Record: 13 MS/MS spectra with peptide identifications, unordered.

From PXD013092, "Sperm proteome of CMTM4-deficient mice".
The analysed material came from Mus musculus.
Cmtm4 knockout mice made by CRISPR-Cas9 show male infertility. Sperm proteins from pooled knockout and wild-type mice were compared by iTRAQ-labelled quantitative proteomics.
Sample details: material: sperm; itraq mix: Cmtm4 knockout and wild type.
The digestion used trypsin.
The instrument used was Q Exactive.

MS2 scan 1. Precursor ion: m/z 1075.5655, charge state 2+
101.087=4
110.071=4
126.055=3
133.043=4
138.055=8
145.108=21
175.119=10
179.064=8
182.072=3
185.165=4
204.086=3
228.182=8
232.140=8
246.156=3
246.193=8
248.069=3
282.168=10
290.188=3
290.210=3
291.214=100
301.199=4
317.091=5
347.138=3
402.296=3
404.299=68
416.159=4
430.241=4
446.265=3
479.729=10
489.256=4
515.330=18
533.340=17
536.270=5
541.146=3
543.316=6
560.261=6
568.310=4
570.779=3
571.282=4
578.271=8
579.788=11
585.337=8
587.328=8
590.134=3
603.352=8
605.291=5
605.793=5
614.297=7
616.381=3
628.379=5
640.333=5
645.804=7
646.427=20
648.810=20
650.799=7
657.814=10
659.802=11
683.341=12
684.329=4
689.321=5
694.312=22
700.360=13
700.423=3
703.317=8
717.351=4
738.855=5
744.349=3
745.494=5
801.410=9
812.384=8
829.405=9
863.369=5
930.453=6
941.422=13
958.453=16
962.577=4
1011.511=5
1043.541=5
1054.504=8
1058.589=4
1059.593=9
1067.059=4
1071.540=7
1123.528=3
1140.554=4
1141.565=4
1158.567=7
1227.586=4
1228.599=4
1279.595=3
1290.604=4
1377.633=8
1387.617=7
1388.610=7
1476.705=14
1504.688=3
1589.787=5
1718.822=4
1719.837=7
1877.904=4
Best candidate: [+144.1021]-HFRDEELSC[+57.0215]SVLELK[+144.1021]
Match confidence: 99%
Error: +3.9 ppm
Peak identities: 110.07 = imm H, 133.04 = imm C(cam), 145.11 = whole tag, 248.07 = internal SC[+57.0215], 282.17 = b1, 291.21 = y1, 347.14 = internal C[+57.0215]SV, 404.30 = y2, 515.33 = y3-H2O, 533.34 = y3, 536.27 = b7++, 568.31 = b3-NH3, 570.78 = b8-H2O++, 571.28 = b8-H2O++ 13C, 579.79 = b8++, 585.34 = b3, 646.43 = y4, 650.80 = b9-H2O++, 659.80 = b9++, 683.34 = b4-NH3, 694.31 = b10-H2O++, 700.36 = b4, 703.32 = b10++, 745.49 = y5, 801.41 = a5, 812.38 = b5-NH3, 829.41 = b5, 930.45 = b14++, 941.42 = b6-NH3, 958.45 = b6, 1043.54 = a7, 1054.50 = b7-NH3, 1067.06 = p-NH3++, 1071.54 = b7, 1140.55 = b8-H2O, 1141.57 = b8-H2O 13C, 1158.57 = b8, 1387.62 = b10-H2O, 1388.61 = b10-NH3, 1476.71 = a11, 1504.69 = b11

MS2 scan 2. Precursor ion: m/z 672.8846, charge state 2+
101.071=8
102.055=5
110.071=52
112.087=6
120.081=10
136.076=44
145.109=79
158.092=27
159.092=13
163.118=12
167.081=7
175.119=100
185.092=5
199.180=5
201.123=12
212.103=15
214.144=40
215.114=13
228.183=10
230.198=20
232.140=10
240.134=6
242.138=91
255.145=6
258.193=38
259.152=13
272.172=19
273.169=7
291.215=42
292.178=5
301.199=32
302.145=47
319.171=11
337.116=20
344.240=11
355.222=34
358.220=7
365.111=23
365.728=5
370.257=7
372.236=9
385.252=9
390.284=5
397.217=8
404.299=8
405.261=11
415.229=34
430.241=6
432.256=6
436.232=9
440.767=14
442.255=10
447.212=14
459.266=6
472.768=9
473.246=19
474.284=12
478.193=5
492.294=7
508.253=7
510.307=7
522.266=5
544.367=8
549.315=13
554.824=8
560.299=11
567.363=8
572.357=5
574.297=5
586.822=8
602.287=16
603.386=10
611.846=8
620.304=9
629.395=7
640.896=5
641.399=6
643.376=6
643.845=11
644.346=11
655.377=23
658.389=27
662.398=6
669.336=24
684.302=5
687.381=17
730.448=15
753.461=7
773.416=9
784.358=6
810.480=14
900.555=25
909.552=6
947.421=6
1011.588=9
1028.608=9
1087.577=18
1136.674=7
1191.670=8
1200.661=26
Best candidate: [+144.1021]-LSNLDLQLER
Match confidence: 98%
Error: +1.2 ppm
Peak identities: 101.07 = imm Q, 102.06 = imm E, 112.09 = imm R-NH3, 145.11 = whole tag, 158.09 = y1-NH3, 175.12 = y1, 230.20 = a1, 258.19 = b1, 459.27 = b3, 572.36 = b4, 658.39 = y5, 687.38 = b5, 773.42 = y6, 1087.58 = y9

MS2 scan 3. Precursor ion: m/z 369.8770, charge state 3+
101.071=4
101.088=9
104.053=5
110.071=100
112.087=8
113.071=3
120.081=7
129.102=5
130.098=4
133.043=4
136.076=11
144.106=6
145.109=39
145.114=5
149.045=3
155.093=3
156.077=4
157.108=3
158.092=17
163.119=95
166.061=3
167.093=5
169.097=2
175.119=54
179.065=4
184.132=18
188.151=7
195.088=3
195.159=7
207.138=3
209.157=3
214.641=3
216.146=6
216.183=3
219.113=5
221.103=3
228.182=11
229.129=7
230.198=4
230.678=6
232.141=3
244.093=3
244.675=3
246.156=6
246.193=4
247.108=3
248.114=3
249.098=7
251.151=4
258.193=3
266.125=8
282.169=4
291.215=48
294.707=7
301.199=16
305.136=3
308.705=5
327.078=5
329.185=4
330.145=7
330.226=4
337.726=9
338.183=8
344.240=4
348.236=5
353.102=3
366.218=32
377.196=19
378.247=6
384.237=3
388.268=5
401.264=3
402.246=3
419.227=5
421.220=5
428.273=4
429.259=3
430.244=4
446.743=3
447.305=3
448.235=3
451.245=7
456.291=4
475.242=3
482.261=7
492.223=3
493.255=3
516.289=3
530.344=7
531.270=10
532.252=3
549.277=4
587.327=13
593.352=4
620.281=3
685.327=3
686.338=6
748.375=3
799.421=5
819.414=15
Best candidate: [+144.1021]-AK[+144.1021]QDMAR
Match confidence: 99%
Error: -1.6 ppm
Peak identities: 101.07 = imm Q, 104.05 = imm M, 112.09 = imm R-NH3, 145.11 = whole tag, 157.11 = y1-H2O, 158.09 = y1-NH3, 175.12 = y1, 188.15 = a1, 216.15 = b1, 229.13 = y2-NH3, 244.68 = b2++, 246.16 = y2, 308.71 = b3++, 366.22 = b4++, 377.20 = y3, 446.74 = y6++, 492.22 = y4, 620.28 = y5

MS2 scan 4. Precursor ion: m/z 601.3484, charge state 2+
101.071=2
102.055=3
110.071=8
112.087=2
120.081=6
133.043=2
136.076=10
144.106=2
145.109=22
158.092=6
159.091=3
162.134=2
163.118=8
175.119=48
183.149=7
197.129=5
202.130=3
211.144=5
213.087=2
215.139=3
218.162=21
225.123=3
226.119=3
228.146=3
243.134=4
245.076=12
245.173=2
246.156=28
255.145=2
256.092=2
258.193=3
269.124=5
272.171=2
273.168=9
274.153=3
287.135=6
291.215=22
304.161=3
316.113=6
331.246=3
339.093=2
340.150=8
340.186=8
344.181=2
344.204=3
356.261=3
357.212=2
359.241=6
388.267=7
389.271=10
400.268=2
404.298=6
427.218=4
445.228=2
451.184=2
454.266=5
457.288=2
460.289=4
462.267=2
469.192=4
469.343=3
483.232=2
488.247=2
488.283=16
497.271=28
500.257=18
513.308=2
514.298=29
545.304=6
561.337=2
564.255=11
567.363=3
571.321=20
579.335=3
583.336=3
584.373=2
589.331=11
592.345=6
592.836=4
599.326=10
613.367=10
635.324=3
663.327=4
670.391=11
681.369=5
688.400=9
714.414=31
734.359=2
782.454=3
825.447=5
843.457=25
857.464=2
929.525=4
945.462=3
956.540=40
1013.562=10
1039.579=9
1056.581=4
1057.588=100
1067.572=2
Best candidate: [+144.1021]-TLETVPLER
Match confidence: 99%
Error: -1.1 ppm
Peak identities: 102.06 = imm E, 112.09 = imm R-NH3, 145.11 = whole tag, 158.09 = y1-NH3, 175.12 = y1, 183.15 = internal PL-CO, 197.13 = internal VP, 211.14 = internal PL, 215.14 = internal LE-CO, 218.16 = a1, 225.12 = internal LE-H2O, 243.13 = internal LE, 246.16 = b1, 287.14 = y2-NH3, 304.16 = y2, 331.25 = a2, 340.19 = internal PLE, 344.18 = internal LET, 359.24 = b2, 427.22 = internal ETVP, 460.29 = a3, 488.28 = b3, 497.27 = y4-NH3, 514.30 = y4, 561.34 = a4, 571.32 = b4-H2O, 589.33 = b4, 592.35 = p-H2O++, 592.84 = p-NH3++, 613.37 = y5, 670.39 = b5-H2O, 688.40 = b5, 714.41 = y6, 825.45 = y7-H2O, 843.46 = y7, 956.54 = y8

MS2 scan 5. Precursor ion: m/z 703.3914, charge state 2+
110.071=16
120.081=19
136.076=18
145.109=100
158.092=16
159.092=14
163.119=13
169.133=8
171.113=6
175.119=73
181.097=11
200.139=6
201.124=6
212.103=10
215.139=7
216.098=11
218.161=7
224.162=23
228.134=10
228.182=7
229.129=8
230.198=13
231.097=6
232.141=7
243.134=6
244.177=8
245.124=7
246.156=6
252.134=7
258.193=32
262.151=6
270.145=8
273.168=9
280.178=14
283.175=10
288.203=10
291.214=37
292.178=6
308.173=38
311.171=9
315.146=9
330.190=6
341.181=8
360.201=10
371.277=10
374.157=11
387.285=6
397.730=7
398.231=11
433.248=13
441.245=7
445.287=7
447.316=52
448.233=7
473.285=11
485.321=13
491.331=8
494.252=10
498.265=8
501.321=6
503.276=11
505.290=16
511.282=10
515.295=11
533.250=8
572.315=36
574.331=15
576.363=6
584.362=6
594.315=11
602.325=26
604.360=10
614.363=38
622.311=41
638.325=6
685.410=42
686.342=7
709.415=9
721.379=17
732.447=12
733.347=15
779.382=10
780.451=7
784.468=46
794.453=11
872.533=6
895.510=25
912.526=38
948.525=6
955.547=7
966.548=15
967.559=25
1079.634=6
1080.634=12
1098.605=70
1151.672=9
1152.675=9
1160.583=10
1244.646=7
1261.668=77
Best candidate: [+144.1021]-YWQVLGGPVSR
Match confidence: 99%
Error: +3.3 ppm
Peak identities: 136.08 = imm Y, 145.11 = whole tag, 158.09 = y1-NH3, 159.09 = imm W, 175.12 = y1, 212.10 = internal GGP, 228.13 = internal LGG, 245.12 = y2-NH3, 262.15 = y2, 280.18 = a1, 308.17 = b1, 311.17 = internal GGPV, 341.18 = internal GPVS, 441.25 = y4-NH3, 494.25 = b2, 498.27 = y5-NH3, 515.30 = y5, 572.32 = y6, 594.32 = a3, 622.31 = b3, 721.38 = b4, 784.47 = y8, 912.53 = y9, 1098.61 = y10

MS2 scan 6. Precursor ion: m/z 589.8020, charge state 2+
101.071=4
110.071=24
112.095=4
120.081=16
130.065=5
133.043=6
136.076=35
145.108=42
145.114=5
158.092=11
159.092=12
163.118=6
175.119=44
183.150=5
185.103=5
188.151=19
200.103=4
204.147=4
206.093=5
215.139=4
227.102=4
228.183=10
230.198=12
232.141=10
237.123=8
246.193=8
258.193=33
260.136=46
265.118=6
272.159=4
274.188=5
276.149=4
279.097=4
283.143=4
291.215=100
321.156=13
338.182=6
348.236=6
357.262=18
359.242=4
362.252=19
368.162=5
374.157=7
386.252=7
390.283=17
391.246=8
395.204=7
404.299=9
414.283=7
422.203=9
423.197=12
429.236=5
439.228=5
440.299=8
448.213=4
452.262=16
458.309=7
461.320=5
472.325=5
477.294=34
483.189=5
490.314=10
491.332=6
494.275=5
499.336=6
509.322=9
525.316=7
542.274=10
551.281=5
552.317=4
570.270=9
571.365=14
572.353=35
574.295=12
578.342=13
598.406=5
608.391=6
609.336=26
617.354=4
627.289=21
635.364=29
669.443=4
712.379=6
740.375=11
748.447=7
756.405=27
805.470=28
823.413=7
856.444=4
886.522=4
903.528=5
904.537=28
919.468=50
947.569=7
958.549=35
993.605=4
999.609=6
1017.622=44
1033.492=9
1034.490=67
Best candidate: [+144.1021]-DYFGLTYR
Match confidence: 99%
Error: +0.4 ppm
Peak identities: 120.08 = imm F, 136.08 = imm Y, 145.11 = whole tag, 158.09 = y1-NH3, 175.12 = y1, 232.14 = a1, 260.14 = b1, 272.16 = internal GLT, 321.16 = y2-NH3, 338.18 = y2, 368.16 = internal YFG, 395.20 = a2, 422.20 = y3-NH3, 423.20 = b2, 439.23 = y3, 542.27 = a3, 552.32 = y4, 570.27 = b3, 609.34 = y5, 627.29 = b4, 712.38 = a5, 740.38 = b5, 756.41 = y6, 823.41 = b6-H2O, 919.47 = y7

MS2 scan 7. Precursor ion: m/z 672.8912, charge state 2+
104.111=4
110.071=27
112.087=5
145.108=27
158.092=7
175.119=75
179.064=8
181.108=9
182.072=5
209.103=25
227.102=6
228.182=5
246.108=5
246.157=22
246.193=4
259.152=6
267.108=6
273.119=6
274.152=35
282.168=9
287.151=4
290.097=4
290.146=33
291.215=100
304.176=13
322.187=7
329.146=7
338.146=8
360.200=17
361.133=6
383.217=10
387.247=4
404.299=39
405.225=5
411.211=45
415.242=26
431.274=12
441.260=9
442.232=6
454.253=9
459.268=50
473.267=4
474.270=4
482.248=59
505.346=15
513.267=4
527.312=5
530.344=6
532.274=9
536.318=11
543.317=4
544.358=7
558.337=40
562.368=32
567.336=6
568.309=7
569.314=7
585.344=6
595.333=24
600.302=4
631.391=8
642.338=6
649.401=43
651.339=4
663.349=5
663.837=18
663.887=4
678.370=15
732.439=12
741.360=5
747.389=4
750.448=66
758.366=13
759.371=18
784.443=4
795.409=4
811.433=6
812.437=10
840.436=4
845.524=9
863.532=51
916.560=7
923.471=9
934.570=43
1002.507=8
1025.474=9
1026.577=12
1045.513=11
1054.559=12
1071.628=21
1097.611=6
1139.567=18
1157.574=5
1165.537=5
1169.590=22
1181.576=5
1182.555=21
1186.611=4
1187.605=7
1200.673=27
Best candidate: [+144.1021]-EHALTSGTIK[+144.1021]
Match confidence: 99%
Error: +1.9 ppm
Peak identities: 110.07 = imm H, 145.11 = whole tag, 181.11 = internal HA-CO, 209.10 = internal HA, 246.11 = internal TSG, 246.16 = a1, 274.15 = b1, 291.22 = y1, 322.19 = internal HAL, 383.22 = a2, 404.30 = y2, 411.21 = b2, 454.25 = a3, 482.25 = b3, 505.35 = y3, 527.31 = y9-H2O++, 536.32 = y9++, 544.36 = y4-H2O, 562.37 = y4, 567.34 = a4, 595.33 = b4, 631.39 = y5-H2O, 649.40 = y5, 663.89 = p-H2O++, 678.37 = b5-H2O, 732.44 = y6-H2O, 750.45 = y6, 812.44 = a7, 840.44 = b7, 845.52 = y7-H2O, 863.53 = y7, 916.56 = y8-H2O, 923.47 = b8-H2O, 934.57 = y8, 1026.58 = a9, 1054.56 = b9, 1071.63 = y9

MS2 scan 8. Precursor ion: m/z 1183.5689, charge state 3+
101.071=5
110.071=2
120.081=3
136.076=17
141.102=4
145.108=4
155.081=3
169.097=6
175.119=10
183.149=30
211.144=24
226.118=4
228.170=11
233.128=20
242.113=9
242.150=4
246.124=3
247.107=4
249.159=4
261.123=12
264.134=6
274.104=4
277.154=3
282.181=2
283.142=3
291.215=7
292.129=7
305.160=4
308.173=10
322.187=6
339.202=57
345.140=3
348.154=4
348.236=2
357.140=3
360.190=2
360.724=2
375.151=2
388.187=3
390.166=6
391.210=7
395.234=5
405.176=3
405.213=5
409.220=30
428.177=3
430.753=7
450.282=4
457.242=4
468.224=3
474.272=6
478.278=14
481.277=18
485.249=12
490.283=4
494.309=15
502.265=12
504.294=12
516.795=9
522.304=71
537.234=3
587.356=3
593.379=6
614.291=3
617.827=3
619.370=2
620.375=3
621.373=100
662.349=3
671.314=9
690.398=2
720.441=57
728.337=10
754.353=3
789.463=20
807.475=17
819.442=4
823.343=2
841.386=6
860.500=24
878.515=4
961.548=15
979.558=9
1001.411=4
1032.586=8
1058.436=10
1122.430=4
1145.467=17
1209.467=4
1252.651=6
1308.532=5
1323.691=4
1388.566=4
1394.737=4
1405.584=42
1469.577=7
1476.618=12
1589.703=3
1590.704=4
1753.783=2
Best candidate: [+144.1021]-YTIVVSATASDAAPLQYLAPYSGC[+57.0215]SM[+15.9949]GEYFR
Match confidence: 99%
Error: +2.5 ppm
Peak identities: 101.07 = imm Q, 120.08 = imm F, 136.08 = imm Y, 141.10 = internal AP-CO, 145.11 = whole tag, 169.10 = internal AP, 175.12 = y1, 183.15 = internal PL-CO, 211.14 = internal PL, 233.13 = internal PY-CO, 242.15 = internal LQ, 249.16 = internal YL-CO, 261.12 = internal PY, 264.13 = internal QY-CO, 274.10 = internal ASD, 277.15 = internal YL, 282.18 = internal APL, 292.13 = internal QY, 305.16 = y2-NH3, 308.17 = b1, 322.19 = y2, 339.20 = internal PLQ, 345.14 = internal ASDA, 348.15 = internal PYS, 375.15 = internal TASD, 391.21 = b2-H2O, 405.18 = internal PYSG, 405.21 = internal LQY, 409.22 = b2, 468.22 = y3-NH3, 485.25 = y3, 494.31 = a3, 502.27 = internal PLQY, 504.29 = b3-H2O, 522.30 = b3, 593.38 = a4, 614.29 = y4, 621.37 = b4, 671.31 = y5, 720.44 = b5, 754.35 = y6-CH4SO, 789.46 = b6-H2O, 807.48 = b6, 841.39 = y7-CH4SO, 860.50 = b7-H2O, 878.52 = b7, 961.55 = b8-H2O, 979.56 = b8, 1001.41 = y8-CH4SO, 1032.59 = b9-H2O, 1058.44 = y9-CH4SO, 1122.43 = y9, 1145.47 = y10-CH4SO, 1209.47 = y10, 1252.65 = b11, 1308.53 = y11-CH4SO, 1323.69 = b12, 1394.74 = b13, 1405.58 = y12-CH4SO, 1469.58 = y12, 1476.62 = y13-CH4SO, 1589.70 = y14-CH4SO, 1590.70 = y14-CH4SO 13C

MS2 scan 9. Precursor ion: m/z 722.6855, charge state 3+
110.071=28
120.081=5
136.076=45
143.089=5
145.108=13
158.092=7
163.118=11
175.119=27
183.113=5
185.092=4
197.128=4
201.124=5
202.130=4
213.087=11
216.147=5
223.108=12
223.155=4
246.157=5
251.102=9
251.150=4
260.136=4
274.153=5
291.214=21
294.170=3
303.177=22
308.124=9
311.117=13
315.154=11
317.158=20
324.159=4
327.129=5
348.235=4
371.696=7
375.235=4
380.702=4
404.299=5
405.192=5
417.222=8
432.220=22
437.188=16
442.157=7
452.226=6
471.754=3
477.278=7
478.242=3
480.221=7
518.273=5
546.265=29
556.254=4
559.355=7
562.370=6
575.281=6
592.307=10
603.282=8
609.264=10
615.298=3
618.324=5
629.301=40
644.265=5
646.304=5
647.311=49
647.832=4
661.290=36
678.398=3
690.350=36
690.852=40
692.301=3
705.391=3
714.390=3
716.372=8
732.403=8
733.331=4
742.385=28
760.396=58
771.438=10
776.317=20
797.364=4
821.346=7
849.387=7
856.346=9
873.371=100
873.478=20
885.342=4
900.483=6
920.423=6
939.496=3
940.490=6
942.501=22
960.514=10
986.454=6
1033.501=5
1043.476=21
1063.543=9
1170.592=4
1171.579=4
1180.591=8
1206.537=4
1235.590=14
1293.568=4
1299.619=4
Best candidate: [+144.1021]-ASNETLISYGIPDNDEQR
Match confidence: 99%
Error: -0.5 ppm
Peak identities: 136.08 = imm Y, 145.11 = whole tag, 158.09 = y1-NH3, 175.12 = y1, 183.11 = internal IS-H2O, 185.09 = internal PD-CO, 201.12 = internal IS, 213.09 = internal PD, 216.15 = b1, 223.11 = internal SY-CO, 251.10 = internal SY, 303.18 = b2, 308.12 = internal SYG, 327.13 = internal PDN, 417.22 = b3, 432.22 = y3, 437.19 = y7++, 442.16 = internal PDND, 518.27 = a4, 546.27 = b4, 629.30 = b5-H2O, 644.27 = y5-NH3, 647.31 = b5, 661.29 = y5, 732.40 = a6, 742.39 = b6-H2O, 760.40 = b6, 776.32 = y6, 856.35 = y7-NH3, 873.37 = y7, 873.48 = b7, 942.50 = b8-H2O, 960.51 = b8, 986.45 = y8, 1043.48 = y9, 1180.59 = b10, 1206.54 = y10, 1293.57 = y11

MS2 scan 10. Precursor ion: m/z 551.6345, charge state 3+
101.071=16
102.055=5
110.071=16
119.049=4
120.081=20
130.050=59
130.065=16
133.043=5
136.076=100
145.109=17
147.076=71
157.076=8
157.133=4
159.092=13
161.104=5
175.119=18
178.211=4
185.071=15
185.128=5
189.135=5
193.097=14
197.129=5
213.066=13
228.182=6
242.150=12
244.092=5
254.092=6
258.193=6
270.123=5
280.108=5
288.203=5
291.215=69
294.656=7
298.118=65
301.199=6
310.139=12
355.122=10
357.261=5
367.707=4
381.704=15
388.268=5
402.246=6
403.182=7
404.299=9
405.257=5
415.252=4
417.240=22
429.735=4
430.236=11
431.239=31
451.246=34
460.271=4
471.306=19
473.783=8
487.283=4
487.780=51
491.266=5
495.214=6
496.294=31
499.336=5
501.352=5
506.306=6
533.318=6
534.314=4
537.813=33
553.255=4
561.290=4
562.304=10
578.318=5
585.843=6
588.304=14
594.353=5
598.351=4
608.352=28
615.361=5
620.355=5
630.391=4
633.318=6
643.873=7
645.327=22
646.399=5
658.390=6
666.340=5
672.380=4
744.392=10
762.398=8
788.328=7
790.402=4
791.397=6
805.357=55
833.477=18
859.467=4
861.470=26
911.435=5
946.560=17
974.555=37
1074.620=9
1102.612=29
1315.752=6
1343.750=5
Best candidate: [+144.1021]-NRYPSVLQLAGYQ
Match confidence: 99%
Error: +0.8 ppm
Peak identities: 101.07 = imm Q, 130.05 = y1-NH3, 136.08 = imm Y, 145.11 = whole tag, 147.08 = y1, 242.15 = internal LAG, 310.14 = y2, 381.70 = b5++, 415.25 = b2, 431.24 = b6++, 487.78 = b7++, 561.29 = b3-NH3, 578.32 = b3, 608.35 = b9++, 643.87 = b10++, 672.38 = b11++, 744.39 = b5-H2O, 762.40 = b5, 833.48 = a6, 861.47 = b6, 946.56 = a7, 974.56 = b7, 1074.62 = a8, 1102.61 = b8, 1315.75 = a11, 1343.75 = b11

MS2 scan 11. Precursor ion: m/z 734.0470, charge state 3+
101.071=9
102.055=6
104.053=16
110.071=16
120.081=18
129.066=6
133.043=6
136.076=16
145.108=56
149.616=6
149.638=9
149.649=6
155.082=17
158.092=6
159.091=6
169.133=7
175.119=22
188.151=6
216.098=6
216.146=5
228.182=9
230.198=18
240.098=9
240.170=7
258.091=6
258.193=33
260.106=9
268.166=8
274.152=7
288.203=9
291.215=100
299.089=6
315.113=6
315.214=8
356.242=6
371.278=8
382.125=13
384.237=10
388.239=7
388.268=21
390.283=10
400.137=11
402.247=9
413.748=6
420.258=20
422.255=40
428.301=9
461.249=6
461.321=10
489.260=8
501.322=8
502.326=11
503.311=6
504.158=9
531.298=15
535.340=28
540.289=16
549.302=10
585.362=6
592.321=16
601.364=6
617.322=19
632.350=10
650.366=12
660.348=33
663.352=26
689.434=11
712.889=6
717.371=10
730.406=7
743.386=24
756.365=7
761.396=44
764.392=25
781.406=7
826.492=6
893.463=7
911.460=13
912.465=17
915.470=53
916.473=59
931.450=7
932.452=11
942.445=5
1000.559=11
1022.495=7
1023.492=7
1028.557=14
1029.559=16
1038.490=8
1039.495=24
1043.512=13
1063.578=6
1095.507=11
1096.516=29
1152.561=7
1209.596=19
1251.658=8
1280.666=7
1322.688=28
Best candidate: [+144.1021]-LC[+57.0215]AQLEGLQSTVTDHVER
Match confidence: 90%
Error: +5.3 ppm
Peak identities: 101.07 = imm Q, 102.06 = imm E, 110.07 = imm H, 133.04 = imm C(cam), 145.11 = whole tag, 158.09 = y1-NH3, 175.12 = y1, 230.20 = a1, 258.19 = b1, 489.26 = b3, 540.29 = y4, 617.32 = b4, 730.41 = b5, 756.37 = y6, 916.47 = b7, 1029.56 = b8, 1043.51 = y9

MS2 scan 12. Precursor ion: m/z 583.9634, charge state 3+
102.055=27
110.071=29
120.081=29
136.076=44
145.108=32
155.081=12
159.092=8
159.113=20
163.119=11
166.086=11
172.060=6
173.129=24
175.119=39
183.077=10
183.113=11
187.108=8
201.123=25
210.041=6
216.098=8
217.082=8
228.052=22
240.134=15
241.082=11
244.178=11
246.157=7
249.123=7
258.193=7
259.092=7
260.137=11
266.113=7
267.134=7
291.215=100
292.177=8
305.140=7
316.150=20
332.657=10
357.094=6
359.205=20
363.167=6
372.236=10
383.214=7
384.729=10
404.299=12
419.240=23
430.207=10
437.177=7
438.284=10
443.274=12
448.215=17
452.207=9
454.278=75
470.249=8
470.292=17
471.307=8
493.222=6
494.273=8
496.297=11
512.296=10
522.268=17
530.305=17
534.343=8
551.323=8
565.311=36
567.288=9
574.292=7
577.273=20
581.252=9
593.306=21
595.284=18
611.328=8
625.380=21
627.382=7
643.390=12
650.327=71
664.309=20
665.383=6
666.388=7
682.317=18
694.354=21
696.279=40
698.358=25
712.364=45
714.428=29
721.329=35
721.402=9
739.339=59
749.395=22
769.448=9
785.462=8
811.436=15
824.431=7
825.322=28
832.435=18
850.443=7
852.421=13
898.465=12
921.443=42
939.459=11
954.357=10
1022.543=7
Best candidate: [+144.1021]-DTSFSGLSVEEYK[+144.1021]
Match confidence: 99%
Error: -1.6 ppm
Peak identities: 102.06 = imm E, 120.08 = imm F, 136.08 = imm Y, 145.11 = whole tag, 260.14 = b1, 291.22 = y1, 316.15 = internal SVE, 430.21 = b3-H2O, 448.22 = b3, 454.28 = y2, 565.31 = y3-H2O, 567.29 = a4, 577.27 = b4-H2O, 595.28 = b4, 664.31 = b5-H2O, 682.32 = b5, 694.35 = y4-H2O, 712.36 = y4, 721.33 = b6-H2O, 739.34 = b6, 811.44 = y5, 824.43 = a7, 852.42 = b7, 898.47 = y6, 921.44 = b8-H2O, 939.46 = b8

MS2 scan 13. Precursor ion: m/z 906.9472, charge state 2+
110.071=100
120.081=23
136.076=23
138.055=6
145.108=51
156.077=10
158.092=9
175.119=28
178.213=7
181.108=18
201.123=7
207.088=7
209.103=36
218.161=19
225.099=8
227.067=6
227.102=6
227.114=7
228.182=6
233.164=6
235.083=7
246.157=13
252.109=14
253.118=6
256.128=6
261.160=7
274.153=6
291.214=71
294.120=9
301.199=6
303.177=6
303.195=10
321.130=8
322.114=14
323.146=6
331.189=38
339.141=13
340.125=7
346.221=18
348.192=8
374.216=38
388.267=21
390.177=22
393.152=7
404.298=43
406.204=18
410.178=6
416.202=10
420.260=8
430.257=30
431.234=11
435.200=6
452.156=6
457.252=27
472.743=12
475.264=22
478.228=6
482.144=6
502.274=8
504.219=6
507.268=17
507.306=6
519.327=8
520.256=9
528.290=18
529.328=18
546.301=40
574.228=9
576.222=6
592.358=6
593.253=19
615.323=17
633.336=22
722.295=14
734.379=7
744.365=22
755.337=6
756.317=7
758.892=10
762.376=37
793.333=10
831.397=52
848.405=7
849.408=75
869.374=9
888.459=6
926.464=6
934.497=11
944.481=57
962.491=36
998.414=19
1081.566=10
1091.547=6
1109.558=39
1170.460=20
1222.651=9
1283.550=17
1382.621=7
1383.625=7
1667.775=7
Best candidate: [+144.1021]-TGATASESLFISNHAY
Match confidence: 99%
Error: -0.7 ppm
Peak identities: 110.07 = imm H, 120.08 = imm F, 136.08 = imm Y, 145.11 = whole tag, 181.11 = internal HA-CO, 201.12 = internal SL, 209.10 = internal HA, 218.16 = a1, 233.16 = internal LF-CO, 246.16 = b1, 252.11 = internal NH, 253.12 = y2, 261.16 = internal LF, 303.18 = b2, 321.13 = internal SNH-H2O, 323.15 = internal NHA, 339.14 = internal SNH, 346.22 = a3, 348.19 = internal SLF, 374.22 = b3, 390.18 = y3, 410.18 = internal SNHA, 457.25 = b4-H2O, 475.26 = b4, 504.22 = y4, 528.29 = b5-H2O, 546.30 = b5, 574.23 = y5-NH3, 615.32 = b6-H2O, 633.34 = b6, 734.38 = a7, 744.37 = b7-H2O, 762.38 = b7, 831.40 = b8-H2O, 849.41 = b8, 934.50 = a9, 944.48 = b9-H2O, 962.49 = b9, 1081.57 = a10, 1091.55 = b10-H2O, 1109.56 = b10, 1222.65 = b11